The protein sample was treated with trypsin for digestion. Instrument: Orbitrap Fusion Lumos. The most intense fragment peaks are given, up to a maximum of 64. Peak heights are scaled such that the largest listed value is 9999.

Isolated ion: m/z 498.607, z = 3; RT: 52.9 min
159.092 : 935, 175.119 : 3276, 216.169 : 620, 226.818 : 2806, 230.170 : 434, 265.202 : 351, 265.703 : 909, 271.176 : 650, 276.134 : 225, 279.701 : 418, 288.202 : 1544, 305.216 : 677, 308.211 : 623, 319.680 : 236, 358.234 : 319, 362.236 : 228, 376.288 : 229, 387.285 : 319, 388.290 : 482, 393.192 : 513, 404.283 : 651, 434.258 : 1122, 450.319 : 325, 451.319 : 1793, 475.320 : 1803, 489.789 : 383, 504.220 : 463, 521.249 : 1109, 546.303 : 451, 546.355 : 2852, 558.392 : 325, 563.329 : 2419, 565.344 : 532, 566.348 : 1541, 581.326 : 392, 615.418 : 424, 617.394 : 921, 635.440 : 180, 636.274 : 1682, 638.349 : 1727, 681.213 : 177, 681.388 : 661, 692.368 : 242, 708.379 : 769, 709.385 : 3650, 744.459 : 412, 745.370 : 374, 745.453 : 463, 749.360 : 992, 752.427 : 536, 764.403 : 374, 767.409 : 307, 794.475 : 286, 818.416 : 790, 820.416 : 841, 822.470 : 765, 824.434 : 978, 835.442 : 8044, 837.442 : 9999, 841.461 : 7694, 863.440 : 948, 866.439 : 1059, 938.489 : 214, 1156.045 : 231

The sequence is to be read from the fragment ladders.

Given a precursor m/z of 498.607 and a charge of 3+, the neutral mass equals 1492.799 Da.

Beginning at water plus a proton (19.018), read the y ions from the C-terminus:
y1 175.119: +156.101 = R
y3 393.192: +218.073 = a gap (could be A + M(+15.99), or M + S, in either order)
y4 521.249: +128.057 = Q
y5 636.274: +115.025 = D
y6 749.360: +113.086 = L/I
From the last y ion up to MH+: 744.45 = an open gap

Reading the b ions from the N-terminus, with a proton (1.007) as the start:
b1 404.283: +403.276 = V with the terminal +304.21
b2 475.320: +71.037 = A
b3 546.355: +71.035 = A
b4 617.394: +71.039 = A
b5 745.453: +128.059 = Q

Result: (+304.21)-VAAAQLDQ<gap 218.073>R, incomplete where a mass is shown. Read L as L or I.

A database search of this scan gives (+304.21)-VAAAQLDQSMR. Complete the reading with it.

- SM: calculated 218.073, observed 218.073
The peptide's calculated mass is 1492.799 Da.

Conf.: very strong, 99%
Ion assignments:
175.119 y1
393.192 y3
521.249 y4
636.274 y5
749.360 y6
404.283 b1
475.320 b2
546.355 b3
617.394 b4
745.453 b5
504.220 y4-NH3
376.288 a1
305.216 tag ion